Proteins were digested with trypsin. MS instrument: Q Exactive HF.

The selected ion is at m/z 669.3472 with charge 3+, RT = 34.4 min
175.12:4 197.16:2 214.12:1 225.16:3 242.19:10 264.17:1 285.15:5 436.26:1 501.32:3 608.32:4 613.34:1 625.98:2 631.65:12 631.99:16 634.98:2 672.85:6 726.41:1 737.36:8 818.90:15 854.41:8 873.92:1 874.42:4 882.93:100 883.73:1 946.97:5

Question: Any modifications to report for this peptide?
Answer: No, none to report.

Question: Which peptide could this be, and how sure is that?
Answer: LKGAYEESQEQLEAVRR (confident)

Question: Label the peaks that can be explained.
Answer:
175.12: y1 +R
501.32: y4 +AVR
436.26: y7(2+) +QLE
608.32: y10(2+) +SQE
672.85: y11(2+) +E
737.36: y12(2+) +E
818.90: y13(2+) +Y
854.41: y14(2+) +A
882.93: y15(2+) +G
946.97: y16(2+) +K
631.65: y16(3+)
242.19: b2 +LK
613.34: y5-17
726.41: y6-17
873.92: y15-18(2+)
874.42: y15-17(2+)
225.16: b2-17
631.99: y16(3+) M+1